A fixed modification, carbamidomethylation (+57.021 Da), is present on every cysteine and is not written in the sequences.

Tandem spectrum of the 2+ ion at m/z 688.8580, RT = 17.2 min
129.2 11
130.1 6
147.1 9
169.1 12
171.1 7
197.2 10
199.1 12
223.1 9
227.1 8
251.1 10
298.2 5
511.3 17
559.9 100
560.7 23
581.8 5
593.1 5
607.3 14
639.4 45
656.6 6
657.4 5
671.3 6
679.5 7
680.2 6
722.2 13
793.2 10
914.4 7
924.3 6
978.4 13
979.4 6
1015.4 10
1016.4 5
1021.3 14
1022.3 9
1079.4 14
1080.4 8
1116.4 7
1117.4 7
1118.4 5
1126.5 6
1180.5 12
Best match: VPTTGGETM(+15.99)LNLK
Confidence in the match: 0.99
Mods: oxidation on M9
Elemental formula: C58H101N15O21S
Monoisotopic mass: 1375.7017 Da
Intensity explained: 31%
Bond coverage: 5 of 12
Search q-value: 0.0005
Source protein: Regulatory protein zeste (prod, Q7JNE1)
Position in protein: 111-123
Organism: Drosophila melanogaster
Measured neutral mass: 1375.701 Da
Order not fixed by the main ion series: G5-L12
Fragment ions:
147.1: y1
978.4: y9
1079.4: y10
1180.5: y11
639.4: y12++
197.2: b2
298.2: b3
129.2: y1-H2O
581.8: y11-H2O++
169.1: a2
979.4: y9 iso1
1080.4: y10 iso1

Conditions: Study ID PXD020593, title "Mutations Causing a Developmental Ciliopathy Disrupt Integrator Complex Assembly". Organisms in this study: Drosophila melanogaster and Homo sapiens. Conditions of this sample: strain: S2. Digestion: trypsin. Run on Orbitrap Fusion. Fragments were measured at unit resolution, so match them within 0.5 m/z.